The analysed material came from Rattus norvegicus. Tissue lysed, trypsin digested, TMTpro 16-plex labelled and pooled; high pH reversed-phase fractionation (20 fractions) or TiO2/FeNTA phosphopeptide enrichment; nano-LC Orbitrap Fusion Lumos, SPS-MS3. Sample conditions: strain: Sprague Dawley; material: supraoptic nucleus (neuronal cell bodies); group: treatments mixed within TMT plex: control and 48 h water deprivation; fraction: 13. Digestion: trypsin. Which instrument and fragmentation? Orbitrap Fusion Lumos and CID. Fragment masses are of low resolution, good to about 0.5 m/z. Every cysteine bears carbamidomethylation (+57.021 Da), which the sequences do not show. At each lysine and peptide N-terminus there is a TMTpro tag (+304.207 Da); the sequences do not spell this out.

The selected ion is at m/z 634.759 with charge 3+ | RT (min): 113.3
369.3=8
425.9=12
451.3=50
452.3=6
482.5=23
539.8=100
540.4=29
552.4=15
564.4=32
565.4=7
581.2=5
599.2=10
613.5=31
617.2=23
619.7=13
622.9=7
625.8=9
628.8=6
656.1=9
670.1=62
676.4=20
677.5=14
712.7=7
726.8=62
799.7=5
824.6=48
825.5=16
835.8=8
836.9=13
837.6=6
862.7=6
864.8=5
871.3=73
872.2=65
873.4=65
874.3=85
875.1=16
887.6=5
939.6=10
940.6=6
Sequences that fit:
1. KLLDFLIK (confidence 80%)
2. KLLDFILK (confidence 20%)
Measured neutral mass: 1901.255 Da
Peak identities for the first candidate:
* 369.3 = b1^2
* 425.9 = b2^2
* 451.3 = y1
* 452.3 = y1 isotope
* 482.5 = b3^2
* 539.8 = b4^2
* 564.4 = y2
* 565.4 = y2 isotope
* 613.5 = b5^2
* 628.8 = parent-H2O^3
* 670.1 = b6^2
* 677.5 = y3
* 726.8 = b7^2
* 824.6 = y4
* 825.5 = y4 isotope
* 939.6 = y5
* 940.6 = y5 isotope